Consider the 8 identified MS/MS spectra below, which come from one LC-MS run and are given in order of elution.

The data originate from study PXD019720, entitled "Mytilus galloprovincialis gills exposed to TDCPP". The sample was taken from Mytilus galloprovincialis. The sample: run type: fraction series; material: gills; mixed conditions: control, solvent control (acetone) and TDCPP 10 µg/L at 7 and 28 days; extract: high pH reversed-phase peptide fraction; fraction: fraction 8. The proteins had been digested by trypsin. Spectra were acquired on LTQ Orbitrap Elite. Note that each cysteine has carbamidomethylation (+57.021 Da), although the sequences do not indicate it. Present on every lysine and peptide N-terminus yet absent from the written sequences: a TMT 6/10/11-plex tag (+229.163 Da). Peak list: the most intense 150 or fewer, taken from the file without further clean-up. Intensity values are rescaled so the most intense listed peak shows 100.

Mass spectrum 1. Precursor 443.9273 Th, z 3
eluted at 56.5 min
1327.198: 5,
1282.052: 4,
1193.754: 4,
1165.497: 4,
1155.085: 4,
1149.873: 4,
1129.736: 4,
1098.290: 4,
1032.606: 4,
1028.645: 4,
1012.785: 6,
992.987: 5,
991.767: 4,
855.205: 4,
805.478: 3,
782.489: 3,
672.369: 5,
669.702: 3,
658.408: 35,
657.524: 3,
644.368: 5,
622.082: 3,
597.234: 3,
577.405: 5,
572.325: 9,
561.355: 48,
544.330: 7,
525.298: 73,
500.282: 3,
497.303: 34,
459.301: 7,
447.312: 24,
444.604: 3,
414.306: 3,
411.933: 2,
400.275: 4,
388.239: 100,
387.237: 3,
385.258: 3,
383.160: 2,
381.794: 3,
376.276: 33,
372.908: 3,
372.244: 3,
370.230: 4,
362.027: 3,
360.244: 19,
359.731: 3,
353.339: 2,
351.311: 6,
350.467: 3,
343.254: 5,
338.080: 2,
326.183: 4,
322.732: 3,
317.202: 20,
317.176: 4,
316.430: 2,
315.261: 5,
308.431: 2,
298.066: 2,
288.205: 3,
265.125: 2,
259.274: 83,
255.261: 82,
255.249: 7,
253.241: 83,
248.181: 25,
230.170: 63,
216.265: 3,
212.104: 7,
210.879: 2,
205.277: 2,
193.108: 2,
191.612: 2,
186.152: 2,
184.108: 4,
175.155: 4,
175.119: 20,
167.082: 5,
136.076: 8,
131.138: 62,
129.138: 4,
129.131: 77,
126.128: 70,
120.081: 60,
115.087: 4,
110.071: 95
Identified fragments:
- 376.28: y1+
- 447.31: y2+
- 561.36: y3+
- 658.41: y4+
- 805.48: y5+
- 317.20: b1+
- 388.24: b2+
- 525.30: b3+
- 672.37: b4+
- 544.33: y3-NH3+
- 370.23: b2-H2O+
- 360.24: a2+
- 497.30: a3+
- 644.37: a4+
- 184.11: PN-CO internal
- 212.10: PN internal
- 110.07: H immonium
- 120.08: F immonium
- 230.17: intact tag
- 126.13: tag reporter
- 129.13: tag reporter
- 129.14: tag reporter
- 131.14: tag reporter
Suggested sequence: SAHFPNAK
ID confidence: 0.99
Other possibilities: n/a
PTMs: only the fixed ones | Elemental formula: C55[13C]8H98N14[15N]2O15 | From protein: EF-hand domain-containing protein (MGAL_10B044847, A0A8B6BEK1) | Residues: 714-721

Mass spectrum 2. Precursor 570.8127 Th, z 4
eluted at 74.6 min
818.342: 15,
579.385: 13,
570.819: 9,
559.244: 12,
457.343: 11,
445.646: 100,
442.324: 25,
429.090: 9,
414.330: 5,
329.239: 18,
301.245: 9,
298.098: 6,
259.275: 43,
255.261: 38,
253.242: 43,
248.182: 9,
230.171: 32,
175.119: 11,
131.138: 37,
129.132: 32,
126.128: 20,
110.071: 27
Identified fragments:
- 175.12: y1+
- 559.24: y4+
- 818.34: y6+
- 329.24: b1+
- 442.32: b2+
- 579.39: b3+
- 301.25: a1+
- 414.33: a2+
- 110.07: H immonium
- 230.17: intact tag
- 126.13: tag reporter
- 129.13: tag reporter
- 131.14: tag reporter
Suggested sequence: VLHPGKLCVCVHCSR
ID confidence: 0.90
Other possibilities: n/a
PTMs: only the fixed ones | Elemental formula: C92[13C]8H168N28[15N]2O24S3 | From protein: Myticin A protein (MGAL_10B094620, A0A8B6EGG6) | Residues: 46-60

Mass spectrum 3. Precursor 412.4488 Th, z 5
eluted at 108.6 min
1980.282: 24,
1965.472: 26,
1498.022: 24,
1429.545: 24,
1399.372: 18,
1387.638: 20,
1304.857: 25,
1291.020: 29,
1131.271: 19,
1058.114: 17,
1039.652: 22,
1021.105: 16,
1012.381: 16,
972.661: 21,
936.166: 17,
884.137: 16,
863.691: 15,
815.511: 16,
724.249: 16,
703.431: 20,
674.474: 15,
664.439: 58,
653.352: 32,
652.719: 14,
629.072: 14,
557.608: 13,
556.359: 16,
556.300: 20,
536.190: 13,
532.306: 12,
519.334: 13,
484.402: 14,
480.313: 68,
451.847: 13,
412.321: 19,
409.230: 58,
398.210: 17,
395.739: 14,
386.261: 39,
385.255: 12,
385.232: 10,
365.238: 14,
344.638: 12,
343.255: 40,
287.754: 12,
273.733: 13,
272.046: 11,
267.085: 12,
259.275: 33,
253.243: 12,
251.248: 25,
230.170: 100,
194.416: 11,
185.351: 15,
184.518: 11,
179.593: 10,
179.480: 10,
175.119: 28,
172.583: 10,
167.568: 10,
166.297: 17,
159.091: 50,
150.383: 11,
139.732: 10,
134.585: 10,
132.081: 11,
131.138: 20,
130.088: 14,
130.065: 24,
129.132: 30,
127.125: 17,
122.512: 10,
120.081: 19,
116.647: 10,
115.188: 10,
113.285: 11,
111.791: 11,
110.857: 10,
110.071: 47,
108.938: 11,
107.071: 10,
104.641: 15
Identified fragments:
- 175.12: y1+
- 409.23: y3+
- 556.30: y4+
- 653.35: y5+
- 343.26: b1+
- 480.31: b2+
- 664.44: b4+
- 110.07: H immonium
- 120.08: F immonium
- 159.09: W immonium
- 230.17: intact tag
- 127.13: tag reporter
- 129.13: tag reporter
- 131.14: tag reporter
Suggested sequence: LHIAWTPKPFPHR
ID confidence: 0.99
Other possibilities: n/a
PTMs: only the fixed ones | Elemental formula: C94[13C]8H154N24[15N]2O19

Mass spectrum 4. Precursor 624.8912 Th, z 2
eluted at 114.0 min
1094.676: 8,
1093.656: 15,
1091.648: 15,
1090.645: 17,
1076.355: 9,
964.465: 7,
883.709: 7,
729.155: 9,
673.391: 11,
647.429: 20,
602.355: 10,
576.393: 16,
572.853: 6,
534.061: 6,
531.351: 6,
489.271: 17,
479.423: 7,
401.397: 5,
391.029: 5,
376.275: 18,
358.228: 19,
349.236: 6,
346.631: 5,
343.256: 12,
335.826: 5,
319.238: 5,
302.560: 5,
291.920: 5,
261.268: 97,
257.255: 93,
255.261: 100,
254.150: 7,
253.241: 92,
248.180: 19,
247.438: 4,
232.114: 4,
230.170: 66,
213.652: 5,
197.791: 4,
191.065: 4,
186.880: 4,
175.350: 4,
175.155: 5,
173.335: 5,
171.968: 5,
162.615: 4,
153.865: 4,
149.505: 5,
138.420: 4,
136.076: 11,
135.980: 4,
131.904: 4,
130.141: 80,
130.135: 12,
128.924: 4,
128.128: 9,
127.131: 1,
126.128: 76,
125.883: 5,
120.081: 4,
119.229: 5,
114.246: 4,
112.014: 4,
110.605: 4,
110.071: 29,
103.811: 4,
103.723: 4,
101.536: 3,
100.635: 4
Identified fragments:
- 376.28: y1+
- 576.39: y3+
- 647.43: y4+
- 358.23: b1+
- 489.27: b2+
- 602.36: b3+
- 673.39: b4+
- 230.17: intact tag
- 126.13: tag reporter
- 127.13: tag reporter
- 128.13: tag reporter
- 130.14: tag reporter
- 130.14: tag reporter
Suggested sequence: QMLASLK
ID confidence: 0.90
Other possibilities: n/a
PTMs: only the fixed ones | Elemental formula: C50[13C]8H103N11[15N]2O14S

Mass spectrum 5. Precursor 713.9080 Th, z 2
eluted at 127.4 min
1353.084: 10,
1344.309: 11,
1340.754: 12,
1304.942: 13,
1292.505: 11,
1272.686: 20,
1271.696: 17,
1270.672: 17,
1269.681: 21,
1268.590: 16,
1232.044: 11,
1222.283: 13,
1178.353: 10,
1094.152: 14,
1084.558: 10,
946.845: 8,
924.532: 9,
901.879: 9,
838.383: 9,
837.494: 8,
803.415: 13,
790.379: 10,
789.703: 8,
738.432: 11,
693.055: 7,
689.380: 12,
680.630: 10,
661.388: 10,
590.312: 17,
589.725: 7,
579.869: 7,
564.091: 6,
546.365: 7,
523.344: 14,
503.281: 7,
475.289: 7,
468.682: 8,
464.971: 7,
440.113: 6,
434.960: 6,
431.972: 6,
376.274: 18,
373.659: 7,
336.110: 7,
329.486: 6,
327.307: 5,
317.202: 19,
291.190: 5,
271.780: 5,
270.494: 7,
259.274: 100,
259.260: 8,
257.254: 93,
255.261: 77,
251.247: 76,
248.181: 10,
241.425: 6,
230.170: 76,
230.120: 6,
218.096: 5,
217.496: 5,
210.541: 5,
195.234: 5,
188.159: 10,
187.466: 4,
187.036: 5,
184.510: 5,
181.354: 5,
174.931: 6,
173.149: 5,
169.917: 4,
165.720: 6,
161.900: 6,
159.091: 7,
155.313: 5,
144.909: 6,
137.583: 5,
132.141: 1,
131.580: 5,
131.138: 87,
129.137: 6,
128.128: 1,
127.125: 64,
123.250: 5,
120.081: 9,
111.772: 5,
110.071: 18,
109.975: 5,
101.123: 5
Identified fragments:
- 376.27: y1+
- 523.34: y2+
- 738.43: y4+
- 837.49: y5+
- 924.53: y6+
- 317.20: b1+
- 503.28: b2+
- 590.31: b3+
- 689.38: b4+
- 803.42: b5+
- 475.29: a2+
- 661.39: a4+
- 120.08: F immonium
- 159.09: W immonium
- 230.17: intact tag
- 127.13: tag reporter
- 128.13: tag reporter
- 129.14: tag reporter
- 131.14: tag reporter
- 132.14: tag reporter M+1
Suggested sequence: SWSVNTFK
ID confidence: 0.90
Other possibilities: n/a
PTMs: only the fixed ones | Elemental formula: C61[13C]8H105N13[15N]2O17 | From protein: Arfaptin (MGAL_10B009913, A0A8B6EKJ7) | Residues: 108-115

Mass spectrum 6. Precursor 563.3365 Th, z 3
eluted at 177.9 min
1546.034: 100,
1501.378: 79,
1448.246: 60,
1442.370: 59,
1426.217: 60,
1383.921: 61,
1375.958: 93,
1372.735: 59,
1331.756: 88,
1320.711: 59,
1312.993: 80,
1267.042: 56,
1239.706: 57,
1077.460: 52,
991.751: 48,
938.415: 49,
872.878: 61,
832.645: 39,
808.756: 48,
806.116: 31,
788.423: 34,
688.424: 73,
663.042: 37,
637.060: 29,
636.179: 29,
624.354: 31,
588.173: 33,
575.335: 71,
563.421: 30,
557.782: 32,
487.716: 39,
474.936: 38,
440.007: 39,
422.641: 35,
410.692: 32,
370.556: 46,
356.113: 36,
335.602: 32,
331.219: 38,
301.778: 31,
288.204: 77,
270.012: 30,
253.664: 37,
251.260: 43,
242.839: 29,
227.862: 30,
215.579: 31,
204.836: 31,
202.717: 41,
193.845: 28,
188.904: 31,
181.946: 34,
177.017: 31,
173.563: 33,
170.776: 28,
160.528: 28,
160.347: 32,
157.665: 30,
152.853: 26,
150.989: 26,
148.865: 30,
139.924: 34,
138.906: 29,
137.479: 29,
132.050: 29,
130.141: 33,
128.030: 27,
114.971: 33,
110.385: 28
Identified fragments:
- 288.20: y2+
- 788.42: y7+
- 331.22: b1+
- 575.34: b3+
- 688.42: b4+
- 130.14: tag reporter
Suggested sequence: TPFLLVGTQVDLR
ID confidence: 0.90
Other possibilities: n/a
PTMs: only the fixed ones | Elemental formula: C75[13C]4H131N18[15N]O21 | From protein: Cell division control protein 42 (MGAL_10B017043, A0A8B6BFM8) | Residues: 505-517

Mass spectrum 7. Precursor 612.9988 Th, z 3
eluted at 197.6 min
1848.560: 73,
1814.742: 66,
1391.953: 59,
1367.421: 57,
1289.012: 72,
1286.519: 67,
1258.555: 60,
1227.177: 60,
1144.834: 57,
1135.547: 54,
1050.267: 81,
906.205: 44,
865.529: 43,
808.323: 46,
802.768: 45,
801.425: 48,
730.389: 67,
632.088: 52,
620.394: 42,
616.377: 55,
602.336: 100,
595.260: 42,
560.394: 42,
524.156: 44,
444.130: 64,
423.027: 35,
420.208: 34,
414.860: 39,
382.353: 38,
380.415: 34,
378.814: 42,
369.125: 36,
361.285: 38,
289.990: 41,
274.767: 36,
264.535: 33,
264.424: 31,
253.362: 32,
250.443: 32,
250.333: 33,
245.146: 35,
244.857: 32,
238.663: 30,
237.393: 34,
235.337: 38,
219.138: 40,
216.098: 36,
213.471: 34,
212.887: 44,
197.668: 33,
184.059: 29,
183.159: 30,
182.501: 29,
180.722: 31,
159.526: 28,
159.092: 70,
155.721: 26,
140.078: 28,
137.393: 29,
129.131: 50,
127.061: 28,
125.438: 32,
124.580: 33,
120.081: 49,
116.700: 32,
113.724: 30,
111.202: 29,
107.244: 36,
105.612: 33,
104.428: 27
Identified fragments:
- 616.38: y5+
- 602.34: b4+
- 730.39: b5+
- 801.43: b6+
- 120.08: F immonium
- 159.09: W immonium
- 129.13: tag reporter
Suggested sequence: VDSAQAFSWLSQLR
ID confidence: 0.90
Other possibilities: n/a
PTMs: only the fixed ones | Elemental formula: C80[13C]4H130N21[15N]O24

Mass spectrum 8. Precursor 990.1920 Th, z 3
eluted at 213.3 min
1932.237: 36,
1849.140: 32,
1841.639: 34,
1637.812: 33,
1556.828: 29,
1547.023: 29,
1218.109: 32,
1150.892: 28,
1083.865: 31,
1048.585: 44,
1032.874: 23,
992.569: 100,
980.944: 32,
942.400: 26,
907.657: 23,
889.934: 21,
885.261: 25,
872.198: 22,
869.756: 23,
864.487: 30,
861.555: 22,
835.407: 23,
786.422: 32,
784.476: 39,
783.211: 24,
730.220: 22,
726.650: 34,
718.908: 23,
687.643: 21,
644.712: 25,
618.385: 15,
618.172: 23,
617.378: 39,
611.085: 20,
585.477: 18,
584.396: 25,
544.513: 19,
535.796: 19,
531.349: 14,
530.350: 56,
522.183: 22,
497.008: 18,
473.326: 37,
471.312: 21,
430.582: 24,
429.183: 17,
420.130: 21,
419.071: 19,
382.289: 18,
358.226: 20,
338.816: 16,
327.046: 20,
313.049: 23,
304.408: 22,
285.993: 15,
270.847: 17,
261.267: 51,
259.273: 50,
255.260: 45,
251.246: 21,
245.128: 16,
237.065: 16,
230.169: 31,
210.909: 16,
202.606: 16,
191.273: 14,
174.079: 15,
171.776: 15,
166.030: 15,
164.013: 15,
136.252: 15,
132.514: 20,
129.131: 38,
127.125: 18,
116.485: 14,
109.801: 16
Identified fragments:
- 473.33: y2+
- 530.35: y3+
- 617.38: y4+
- 358.23: b1+
- 471.31: b2+
- 584.40: b3+
- 992.57: b6+
- 786.42: y5-NH3+
- 230.17: intact tag
- 127.13: tag reporter
- 129.13: tag reporter
- 531.35: y3+ M+1
- 618.39: y4+ M+1
Suggested sequence: QLLFNFPSDQVTSSGAPFWSGPK
ID confidence: 0.90
Other possibilities: n/a
PTMs: only the fixed ones | Elemental formula: C133[13C]8H208N30[15N]2O38 | From protein: E1 ubiquitin-activating enzyme (MGAL_10B049942, A0A8B6GA17) | Residues: 713-735